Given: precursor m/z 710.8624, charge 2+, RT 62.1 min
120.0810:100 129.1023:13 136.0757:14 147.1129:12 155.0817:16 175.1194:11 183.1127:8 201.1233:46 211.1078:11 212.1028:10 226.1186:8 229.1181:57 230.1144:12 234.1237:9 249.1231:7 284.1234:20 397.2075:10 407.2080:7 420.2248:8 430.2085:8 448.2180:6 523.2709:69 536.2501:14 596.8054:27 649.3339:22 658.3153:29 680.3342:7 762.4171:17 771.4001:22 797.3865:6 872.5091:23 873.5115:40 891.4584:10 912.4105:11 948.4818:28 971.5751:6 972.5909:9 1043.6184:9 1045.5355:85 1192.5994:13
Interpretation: EVFPGEIIEMTR
Estimated confidence: confident
Runners-up: n/a
Elemental formula: C63H101N15O20S; Error: +2.4 ppm; Share of listed intensity explained: 67%; Cleavages seen: 9 of 11
Fragment annotation: 120.0810 -> imm(F) | 155.0817 -> int. PG | 175.1194 -> y1+ | 201.1233 -> a2+ | 211.1078 -> b2-H2O+ | 229.1181 -> b2+ | 284.1234 -> int. PGE | 397.2075 -> int. PGEI | 407.2080 -> y3+ | 523.2709 -> y9++ | 536.2501 -> y4+ | 596.8054 -> y10++ | 649.3339 -> y5+ | 762.4171 -> y6+ | 891.4584 -> y7+ | 948.4818 -> y8+ | 1045.5355 -> y9+ | 1192.5994 -> y10+
Probable co-eluting peptide: GATFAVPDTILSVK [z=2] - 147.1129 -> y1+ | 230.1144 -> b3+ | 448.2180 -> b5+ | 872.5091 -> y8+ | 971.5751 -> y9+

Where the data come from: organism=Psylliodes chrysocephalus. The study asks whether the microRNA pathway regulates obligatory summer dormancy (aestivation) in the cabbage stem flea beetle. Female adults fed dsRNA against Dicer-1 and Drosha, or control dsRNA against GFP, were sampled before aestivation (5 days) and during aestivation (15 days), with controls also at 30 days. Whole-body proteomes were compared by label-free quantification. Whole bodies of four females pooled, urea/thiourea extraction, chloroform/methanol precipitation, trypsin digestion in RapiGest, C18 StageTip cleanup; nano-LC reversed phase on Q Exactive HF, data-dependent top-10 HCD, label-free quantification in MaxQuant. The sample was digested using trypsin. Fragmentation | HCD.